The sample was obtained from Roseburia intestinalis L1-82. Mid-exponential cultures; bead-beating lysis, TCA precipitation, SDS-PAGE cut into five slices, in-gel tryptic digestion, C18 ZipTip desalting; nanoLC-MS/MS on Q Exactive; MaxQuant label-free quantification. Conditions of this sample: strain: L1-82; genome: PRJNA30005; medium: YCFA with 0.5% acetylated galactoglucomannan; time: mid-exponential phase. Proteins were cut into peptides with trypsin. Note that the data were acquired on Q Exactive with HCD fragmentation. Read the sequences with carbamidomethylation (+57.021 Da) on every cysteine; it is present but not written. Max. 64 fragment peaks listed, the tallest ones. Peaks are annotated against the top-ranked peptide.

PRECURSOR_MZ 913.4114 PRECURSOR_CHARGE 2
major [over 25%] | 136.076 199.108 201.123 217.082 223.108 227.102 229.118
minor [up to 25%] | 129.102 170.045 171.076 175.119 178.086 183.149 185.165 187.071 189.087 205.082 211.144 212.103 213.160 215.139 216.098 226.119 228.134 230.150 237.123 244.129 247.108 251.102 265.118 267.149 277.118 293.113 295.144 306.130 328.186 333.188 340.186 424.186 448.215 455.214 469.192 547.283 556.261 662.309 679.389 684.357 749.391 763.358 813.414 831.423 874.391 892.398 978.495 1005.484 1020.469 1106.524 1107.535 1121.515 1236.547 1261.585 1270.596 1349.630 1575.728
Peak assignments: 205.082 [y2 +DA], 306.130 [y3 +T], 469.192 [y4 +Y], 1020.469 [y8], 1121.515 [y9 +T], 1236.547 [y10 +D], 1349.630 [y11 +I], 1575.728 [y13 +PE], 251.102 [b2 +SY], 187.071 [y2-H2O], 223.108 [a2], 340.186 [internal-PEI], 424.186 [internal-FFE], 455.214 [internal-PEID], 556.261 [internal-PEIDT], 684.357 [internal-PEIDTK], 136.076 [immonium Y]
Suggested sequence: SYPEIDTKFFEYTDA (99%)
PTMs: none
Monoisotopic mass: 1824.8094 Da
Mass error: -0.6 ppm
Share of listed intensity explained: 33%
Source protein: Acyl-CoA thioester hydrolase, YbgC/YbaW family (RIL182_03092, C7GEY4)
Protein's organism: Roseburia intestinalis
Order not fixed by the main ion series: S1-Y2, P3-E4, K8-E11, D14-A15